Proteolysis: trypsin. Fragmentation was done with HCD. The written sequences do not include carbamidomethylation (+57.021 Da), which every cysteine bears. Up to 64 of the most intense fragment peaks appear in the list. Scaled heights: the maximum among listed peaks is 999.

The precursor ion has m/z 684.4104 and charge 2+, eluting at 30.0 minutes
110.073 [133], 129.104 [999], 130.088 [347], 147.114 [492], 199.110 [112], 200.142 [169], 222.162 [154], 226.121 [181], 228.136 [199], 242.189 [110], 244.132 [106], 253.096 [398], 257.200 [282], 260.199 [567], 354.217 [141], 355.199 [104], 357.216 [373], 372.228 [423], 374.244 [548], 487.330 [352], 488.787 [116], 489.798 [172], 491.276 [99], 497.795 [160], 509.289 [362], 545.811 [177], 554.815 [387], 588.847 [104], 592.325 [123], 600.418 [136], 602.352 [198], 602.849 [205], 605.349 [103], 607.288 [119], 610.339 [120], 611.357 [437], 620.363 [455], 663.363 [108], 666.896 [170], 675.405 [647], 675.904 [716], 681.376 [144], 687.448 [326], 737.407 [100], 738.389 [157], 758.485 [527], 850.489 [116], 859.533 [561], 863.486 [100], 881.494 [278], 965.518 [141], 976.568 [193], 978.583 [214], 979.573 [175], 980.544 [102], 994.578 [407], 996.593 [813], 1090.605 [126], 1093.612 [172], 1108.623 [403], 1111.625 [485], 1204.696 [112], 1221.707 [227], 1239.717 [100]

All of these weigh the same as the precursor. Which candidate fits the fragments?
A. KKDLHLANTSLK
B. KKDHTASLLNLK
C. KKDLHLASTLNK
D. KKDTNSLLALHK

(B)
Matched b and y ions per candidate: 12 for A, 24 for B, 12 for C and 9 for D.

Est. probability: 99%
Peaks accounted for: 147.11 y1, 260.20 y2, 374.24 y3, 487.33 y4, 600.42 y5, 687.45 y6, 758.49 y7, 859.53 y8, 996.59 y9, 1111.63 y10, 1239.72 y11, 620.36 y11^2+, 257.20 b2, 372.23 b3, 509.29 b4, 610.34 b5, 681.38 b6, 881.49 b8, 994.58 b9, 497.80 b9^2+, 1108.62 b10, 554.82 b10^2+, 1221.71 b11, 611.36 b11^2+, 129.10 y1-18, 130.09 y1-17, 242.19 y2-18, 357.22 y3-17, 978.58 y9-18, 979.57 y9-17, 489.80 y9-18^2+, 1093.61 y10-18, 354.22 b3-18, 355.20 b3-17, 491.28 b4-18, 592.33 b5-18, 663.36 b6-18, 863.49 b8-18, 976.57 b9-18, 488.79 b9-18^2+, 1090.61 b10-18, 545.81 b10-18^2+, 602.35 b11-18^2+, 602.85 b11-17^2+, 675.41 precursor-18^2+, 675.90 precursor-17^2+, 200.14 internal-LN-28, 228.14 internal-LN, 244.13 internal-KD, 253.10 internal-DH, 110.07 immonium H